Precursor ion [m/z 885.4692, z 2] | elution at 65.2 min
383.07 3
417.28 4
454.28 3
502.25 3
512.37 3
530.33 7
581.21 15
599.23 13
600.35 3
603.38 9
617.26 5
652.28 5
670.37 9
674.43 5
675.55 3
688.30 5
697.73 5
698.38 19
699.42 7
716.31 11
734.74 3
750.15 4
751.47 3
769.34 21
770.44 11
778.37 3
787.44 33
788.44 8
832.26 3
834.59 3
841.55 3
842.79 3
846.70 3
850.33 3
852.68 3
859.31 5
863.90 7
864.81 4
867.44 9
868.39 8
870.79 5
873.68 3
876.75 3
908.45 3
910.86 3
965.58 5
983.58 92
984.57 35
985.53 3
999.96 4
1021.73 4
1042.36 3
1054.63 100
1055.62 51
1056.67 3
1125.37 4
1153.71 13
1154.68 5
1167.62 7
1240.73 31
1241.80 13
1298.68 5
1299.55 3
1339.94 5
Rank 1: DVSEVSVAPVLAGEIER, probability 99%
Modified residues: none
Chemical formula: C76H128N20O28
Calculated monoisotopic mass: 1768.9207 Da
Mass error: +1.8 ppm
Share of listed intensity explained: 73%
Bond coverage: 8 of 16
Taxon: Haloferax volcanii
Observed mass: 1768.924 Da
Stretches of unproven order: D1-E4, P9-L11, G13-E14, I15-R17
Annotated peaks: 1054.63 = y(10)+, 983.58 = y(9)+, 1055.62 = y(10)+ iso1, 984.57 = y(9)+ iso1, 787.44 = y(7)+ or b(8)+, 1240.73 = y(12)+, 698.38 = b(7)-H2O+, 1241.80 = y(12)+ iso1, 599.23 = b(6)-H2O+, 1153.71 = y(11)+, 716.31 = b(7)+, 603.38 = y(5)+, 670.37 = y(13)++, 867.44 = b(9)-NH3+, 699.42 = b(7)-H2O+ iso1, 530.33 = b(5)+, 1167.62 = b(12)+, 674.43 = y(6)+, 688.30 = a(7)+, 1339.94 = y(13)+, 617.26 = b(6)+, 1154.68 = y(11)+ iso1, 417.28 = y(3)+, 512.37 = b(5)-H2O+, 502.25 = a(5)+, 600.35 = b(6)-H2O+ iso1, 675.55 = y(6)+ iso1

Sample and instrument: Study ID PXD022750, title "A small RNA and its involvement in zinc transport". The biological source of the sample is Haloferax volcanii. Sample conditions: strain: H66; genotype: wild type; material: cells; extract: cytosolic fraction; medium: Hv-Ca medium with uracil; time: exponential phase (OD650 0.6-0.74). Protease for the digest: trypsin. The mass spectrometer used was LTQ Orbitrap Velos, with CID as the fragmentation method. Fragment tolerance: 0.5 m/z.